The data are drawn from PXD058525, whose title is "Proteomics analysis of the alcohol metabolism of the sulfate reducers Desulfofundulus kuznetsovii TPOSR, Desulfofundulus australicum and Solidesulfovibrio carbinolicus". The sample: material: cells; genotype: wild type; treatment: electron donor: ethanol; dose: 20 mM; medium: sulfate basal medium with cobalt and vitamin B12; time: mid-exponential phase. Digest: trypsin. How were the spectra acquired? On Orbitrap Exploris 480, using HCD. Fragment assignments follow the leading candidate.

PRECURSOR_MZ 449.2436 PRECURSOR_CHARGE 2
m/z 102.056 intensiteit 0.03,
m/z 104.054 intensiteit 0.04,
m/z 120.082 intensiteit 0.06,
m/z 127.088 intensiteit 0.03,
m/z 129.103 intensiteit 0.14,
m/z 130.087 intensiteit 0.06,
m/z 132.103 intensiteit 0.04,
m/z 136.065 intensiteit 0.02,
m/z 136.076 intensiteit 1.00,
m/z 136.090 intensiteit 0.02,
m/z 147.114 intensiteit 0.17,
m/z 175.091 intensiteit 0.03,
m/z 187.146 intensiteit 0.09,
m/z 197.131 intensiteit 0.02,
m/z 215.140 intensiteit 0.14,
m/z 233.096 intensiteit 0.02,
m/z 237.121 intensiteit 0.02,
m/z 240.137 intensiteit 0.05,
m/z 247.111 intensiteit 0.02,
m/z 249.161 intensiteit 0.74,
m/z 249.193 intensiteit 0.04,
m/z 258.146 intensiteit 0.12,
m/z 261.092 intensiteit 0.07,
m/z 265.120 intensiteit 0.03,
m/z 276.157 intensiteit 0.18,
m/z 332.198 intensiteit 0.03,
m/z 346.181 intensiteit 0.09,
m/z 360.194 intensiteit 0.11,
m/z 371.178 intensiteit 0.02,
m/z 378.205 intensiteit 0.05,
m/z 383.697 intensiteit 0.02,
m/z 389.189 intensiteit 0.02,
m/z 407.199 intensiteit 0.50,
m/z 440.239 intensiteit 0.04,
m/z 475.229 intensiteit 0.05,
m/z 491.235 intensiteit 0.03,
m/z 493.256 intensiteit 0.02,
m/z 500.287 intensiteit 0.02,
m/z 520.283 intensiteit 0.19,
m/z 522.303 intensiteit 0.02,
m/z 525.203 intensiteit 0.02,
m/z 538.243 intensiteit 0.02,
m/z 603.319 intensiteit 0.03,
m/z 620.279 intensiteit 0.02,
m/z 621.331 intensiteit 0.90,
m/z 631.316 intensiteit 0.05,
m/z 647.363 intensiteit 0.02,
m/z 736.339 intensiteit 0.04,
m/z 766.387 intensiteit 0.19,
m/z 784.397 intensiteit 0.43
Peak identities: 147.11 -> y1 | 276.16 -> y2 | 407.20 -> y3 | 520.28 -> y4 | 621.33 -> y5 | 784.40 -> y6 | 378.21 -> b3 | 129.10 -> y1-H2O | 130.09 -> y1-NH3 | 258.15 -> y2-H2O | 389.19 -> y3-H2O | 603.32 -> y5-H2O | 766.39 -> y6-H2O | 383.70 -> y6-H2O 2+ | 360.19 -> b3-H2O | 249.16 -> a2 | 440.24 -> precursor-H2O 2+ | 187.15 -> internal TI-CO | 197.13 -> internal TI-H2O | 215.14 -> internal TI | 233.10 -> internal ME-CO | 247.11 -> internal YT-H2O | 261.09 -> internal ME | 265.12 -> internal YT | 346.18 -> internal TIM | 475.23 -> internal TIME | 102.06 -> immonium E | 104.05 -> immonium M | 136.08 -> immonium Y
Sequence: LYTIMEK
How sure: very strong, 99%
Molecular formula: C41H68N8O12S
Error: +5.5 ppm
Bonds covered: 6 of 6
Protein match: ATP-dependent protease ATPase subunit HslU (hslU, A0A4P6HGV7)
Position in protein: 409-415